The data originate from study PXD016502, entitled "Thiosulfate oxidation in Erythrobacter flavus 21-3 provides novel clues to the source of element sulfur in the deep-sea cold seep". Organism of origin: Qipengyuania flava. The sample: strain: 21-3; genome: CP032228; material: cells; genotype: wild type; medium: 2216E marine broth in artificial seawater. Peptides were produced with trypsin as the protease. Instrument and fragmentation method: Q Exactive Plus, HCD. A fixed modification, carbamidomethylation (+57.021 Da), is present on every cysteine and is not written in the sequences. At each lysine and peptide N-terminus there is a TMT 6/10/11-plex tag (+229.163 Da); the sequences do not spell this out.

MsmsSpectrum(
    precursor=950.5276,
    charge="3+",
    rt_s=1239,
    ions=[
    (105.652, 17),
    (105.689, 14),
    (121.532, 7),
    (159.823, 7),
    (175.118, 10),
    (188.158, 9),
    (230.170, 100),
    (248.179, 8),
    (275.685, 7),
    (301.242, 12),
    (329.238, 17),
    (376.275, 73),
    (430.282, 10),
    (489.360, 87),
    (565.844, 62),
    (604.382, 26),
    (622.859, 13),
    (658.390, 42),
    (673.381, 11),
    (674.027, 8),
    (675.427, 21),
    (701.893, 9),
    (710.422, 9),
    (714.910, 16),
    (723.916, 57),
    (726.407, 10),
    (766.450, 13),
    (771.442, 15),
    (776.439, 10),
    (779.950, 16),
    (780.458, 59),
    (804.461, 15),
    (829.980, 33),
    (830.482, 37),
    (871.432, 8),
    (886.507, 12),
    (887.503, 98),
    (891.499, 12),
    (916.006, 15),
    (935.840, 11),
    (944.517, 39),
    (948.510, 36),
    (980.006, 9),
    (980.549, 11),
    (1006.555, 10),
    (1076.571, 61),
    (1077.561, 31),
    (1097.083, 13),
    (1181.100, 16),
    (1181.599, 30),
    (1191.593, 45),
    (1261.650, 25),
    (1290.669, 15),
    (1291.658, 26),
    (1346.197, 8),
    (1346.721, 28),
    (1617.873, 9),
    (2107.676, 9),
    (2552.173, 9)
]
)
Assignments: 376.275: y1+ +K, 489.360: y2+ +I, 604.382: y3+ +D, 675.427: y4+ +A, 804.461: y5+ +E, 891.499: y6+ +S, 948.510: y7+ +G, 1076.571: y9+ +GA, 1191.593: y10+ +D, 1290.669: y11+ +V, 329.238: b1+ +V, 430.282: b2+ +T, 658.390: b4+ +ID, 565.844: b6++ +KD, 622.859: b7++ +N, 673.381: b8++ +T, 723.916: b9++ +T, 780.458: b10++ +I, 829.980: b11++ +V, 887.503: b12++ +D, 916.006: b13++ +G, 1181.100: b19++, 714.910: b9-H2O++, 771.442: b10-H2O++, 301.242: a1+, 944.517: p-H2O+++, 230.170: intact tag, 830.482: b11++ M+1, 1181.599: b19++ M+1
Best candidate: VTIDKDNTTIVDGAGSEADIK
Estimated confidence: 0.99
Mods: only the fixed ones
Theoretical neutral mass: 2848.5638 Da
Backbone bonds with an ion: 18 of 20
Precursor neutral mass: 2848.561 Da
Residues whose order the peaks leave open: I3-D4, K5-D6